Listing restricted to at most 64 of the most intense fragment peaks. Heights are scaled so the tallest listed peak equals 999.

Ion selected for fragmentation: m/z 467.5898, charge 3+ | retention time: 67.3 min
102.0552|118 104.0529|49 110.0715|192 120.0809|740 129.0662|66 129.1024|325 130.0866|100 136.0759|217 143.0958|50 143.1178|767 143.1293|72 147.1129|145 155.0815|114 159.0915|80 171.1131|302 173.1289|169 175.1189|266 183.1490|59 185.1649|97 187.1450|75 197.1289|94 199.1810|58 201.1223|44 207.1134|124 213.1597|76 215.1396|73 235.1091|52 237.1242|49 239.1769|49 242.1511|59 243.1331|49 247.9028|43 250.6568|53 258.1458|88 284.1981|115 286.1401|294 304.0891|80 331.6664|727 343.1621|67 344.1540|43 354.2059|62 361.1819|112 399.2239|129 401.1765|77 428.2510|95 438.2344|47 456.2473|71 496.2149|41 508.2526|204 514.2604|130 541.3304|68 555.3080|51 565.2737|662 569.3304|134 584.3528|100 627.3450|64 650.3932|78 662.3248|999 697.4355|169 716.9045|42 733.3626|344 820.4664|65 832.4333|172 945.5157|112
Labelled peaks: y1 (175.1189), y3 (361.1819), y4 (508.2526), y5 (565.2737), y6 (662.3248), y6^2+ (331.6664), y7 (733.3626), y8 (832.4333), y9 (945.5157), b2 (171.1131), b3 (286.1401), b4 (343.1621), b5 (456.2473), b6 (569.3304), y3-NH3 (344.1540), b5-H2O (438.2344), b7-H2O (650.3932), a2 (143.1178), a3 (258.1458), a5 (428.2510), internal PG (155.0815), internal LV-CO (185.1649), internal LV (213.1597), internal GIL (284.1981), internal LDGI (399.2239), Imm-E (102.0552), Imm-F (120.0809)
Proposed sequence: GLDGILVAPGFGER
Posterior probability: 0.99
Mass error: +1.1 ppm
Explained intensity: 68%
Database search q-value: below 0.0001
Neutral mass: 1399.748 Da

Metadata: Material from Maribacter sp. MAR_2009_72 was analysed. The study asks how particle-associated Maribacter strains degrade laminarin without a canonical polysaccharide utilization locus. Maribacter sp. MAR_2009_72 was grown on limiting casamino acids alone or with added laminarin, glucose or galactose, in triplicate cultures, and whole-cell proteomes were compared. The sample: strain: MAR_2009_72 (DSM 29384); material: cells; medium: HaHa_100V with 0.3 g/L casamino acids; treatment: galactose; dose: 2 g/L; time: harvest at OD600 0.25. Enzyme used for proteolysis: trypsin. The measurements used Q Exactive HF as the mass spectrometer and HCD for fragmentation.